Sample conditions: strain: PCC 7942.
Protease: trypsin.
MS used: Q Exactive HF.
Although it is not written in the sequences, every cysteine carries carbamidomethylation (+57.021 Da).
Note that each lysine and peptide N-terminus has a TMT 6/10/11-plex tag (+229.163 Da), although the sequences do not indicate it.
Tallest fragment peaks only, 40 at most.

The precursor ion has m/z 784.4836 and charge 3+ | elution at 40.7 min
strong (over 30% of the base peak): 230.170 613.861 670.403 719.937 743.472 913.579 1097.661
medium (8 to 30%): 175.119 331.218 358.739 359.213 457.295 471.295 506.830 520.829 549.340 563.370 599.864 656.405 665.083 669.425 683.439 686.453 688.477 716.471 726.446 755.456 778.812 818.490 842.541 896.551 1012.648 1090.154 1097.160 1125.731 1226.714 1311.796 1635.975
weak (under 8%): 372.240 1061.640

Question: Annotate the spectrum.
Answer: b7^2+ at 613.861, whole tag at 230.170, b8^2+ at 670.403, b9^2+ at 719.937, y5 at 743.472, y7 at 913.579, b10^2+ at 755.456, y1 at 175.119, b2 at 716.471, y8 at 1012.648, y5-NH3 at 726.446, b4^2+ at 471.295, b1 at 359.213, y11 at 1311.796, y14 at 1635.975, y11^2+ at 656.405, precursor-NH3^3+ at 778.812, y6 at 842.541, y14^2+ at 818.490, y8^2+ at 506.830, b5^2+ at 520.829, b6^2+ at 549.340, y7^2+ at 457.295, y15^3+ at 665.083, y4 at 686.453, y9^2+ at 563.370, b7 at 1226.714, y9 at 1125.731, y4-NH3 at 669.425, y7-NH3 at 896.551, b2^2+ at 358.739, a1 at 331.218, a2 at 688.477, y5^2+ at 372.240

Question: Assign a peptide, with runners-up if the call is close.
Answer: EKPQVGEIVAVGPGKR
Match confidence: very strong, 99%